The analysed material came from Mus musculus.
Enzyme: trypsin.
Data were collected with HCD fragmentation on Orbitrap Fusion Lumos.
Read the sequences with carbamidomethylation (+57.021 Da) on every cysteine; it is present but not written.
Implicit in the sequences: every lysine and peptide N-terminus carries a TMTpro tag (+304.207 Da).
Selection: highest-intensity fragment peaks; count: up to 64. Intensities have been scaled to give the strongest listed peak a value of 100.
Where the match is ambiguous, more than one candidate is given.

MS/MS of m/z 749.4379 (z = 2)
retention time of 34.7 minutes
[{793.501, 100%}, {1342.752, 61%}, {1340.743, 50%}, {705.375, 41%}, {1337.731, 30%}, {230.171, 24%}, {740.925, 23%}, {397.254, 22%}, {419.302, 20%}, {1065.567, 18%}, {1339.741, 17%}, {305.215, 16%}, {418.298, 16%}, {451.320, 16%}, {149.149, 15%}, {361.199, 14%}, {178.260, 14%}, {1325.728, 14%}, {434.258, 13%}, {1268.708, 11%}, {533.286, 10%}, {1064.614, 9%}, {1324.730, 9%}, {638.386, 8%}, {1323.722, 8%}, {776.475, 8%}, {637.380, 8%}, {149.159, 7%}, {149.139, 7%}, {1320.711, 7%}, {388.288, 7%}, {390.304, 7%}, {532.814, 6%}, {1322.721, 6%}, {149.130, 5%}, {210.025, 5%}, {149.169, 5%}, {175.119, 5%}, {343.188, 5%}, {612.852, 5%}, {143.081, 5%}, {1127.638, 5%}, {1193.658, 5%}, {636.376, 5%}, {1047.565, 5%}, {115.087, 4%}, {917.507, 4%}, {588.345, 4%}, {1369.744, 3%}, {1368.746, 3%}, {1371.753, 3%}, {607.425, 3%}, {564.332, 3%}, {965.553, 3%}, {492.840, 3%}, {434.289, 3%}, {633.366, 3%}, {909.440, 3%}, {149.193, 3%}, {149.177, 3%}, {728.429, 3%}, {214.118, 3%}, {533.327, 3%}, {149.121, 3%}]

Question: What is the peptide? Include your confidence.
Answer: EVGDWRK (98%)

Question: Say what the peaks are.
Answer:
mz,ion
305.215,cleaved tag
434.258,b1
434.289,y1-NH3
451.320,y1
532.814,y6²⁺
533.327,b2
607.425,y2
705.375,b4
740.925,precursor-NH3²⁺
776.475,y3-NH3
793.501,y3
965.553,y5
1047.565,b6
1064.614,y6

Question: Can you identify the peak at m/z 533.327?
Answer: At m/z 533.327: b2, corresponding to the first 2 residues (EV), charge 1+.

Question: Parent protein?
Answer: Troponin I, cardiac muscle (Tnni3, P48787), residues 188 to 194 (shared; other genes: 2).

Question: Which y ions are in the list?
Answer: y1, y2, y3, y5 and y6.